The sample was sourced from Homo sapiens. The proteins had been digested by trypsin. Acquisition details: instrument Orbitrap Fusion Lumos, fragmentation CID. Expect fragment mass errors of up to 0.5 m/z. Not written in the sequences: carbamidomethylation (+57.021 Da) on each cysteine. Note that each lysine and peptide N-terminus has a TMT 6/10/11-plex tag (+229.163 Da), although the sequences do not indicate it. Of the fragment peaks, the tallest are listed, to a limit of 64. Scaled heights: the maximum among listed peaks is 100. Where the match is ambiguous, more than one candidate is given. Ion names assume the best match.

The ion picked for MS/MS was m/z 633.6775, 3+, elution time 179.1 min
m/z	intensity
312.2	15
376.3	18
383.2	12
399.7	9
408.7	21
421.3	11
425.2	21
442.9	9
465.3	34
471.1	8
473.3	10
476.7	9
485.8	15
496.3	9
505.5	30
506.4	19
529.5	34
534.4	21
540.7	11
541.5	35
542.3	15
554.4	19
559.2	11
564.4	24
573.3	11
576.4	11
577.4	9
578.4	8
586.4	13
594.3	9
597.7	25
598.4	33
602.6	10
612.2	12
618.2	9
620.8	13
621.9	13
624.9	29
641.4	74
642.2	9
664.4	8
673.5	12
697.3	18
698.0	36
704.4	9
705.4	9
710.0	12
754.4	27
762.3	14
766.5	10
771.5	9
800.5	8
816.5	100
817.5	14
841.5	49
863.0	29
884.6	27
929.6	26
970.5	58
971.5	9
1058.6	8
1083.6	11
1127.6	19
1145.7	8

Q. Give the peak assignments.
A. 312.2 is y2, 425.2 is y3, 554.4 is y4, 641.4 is y5, 754.4 is y6, 841.5 is y7, 421.3 is y7++, 970.5 is y8, 485.8 is y8++, 1083.6 is y9, 816.5 is b5, 929.6 is b6, 465.3 is b6++, 1058.6 is b7, 573.3 is b8++, 673.5 is b10++, 863.0 is b13++, 1127.6 is b8-H2O, 620.8 is b9-H2O++, 664.4 is b10-H2O++, 529.5 is b7++ or b3, 642.2 is y5 M+1, 817.5 is b5 M+1, 971.5 is y8 M+1

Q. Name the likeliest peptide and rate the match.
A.
1) AIDTWIESISELHR (confidence 99%)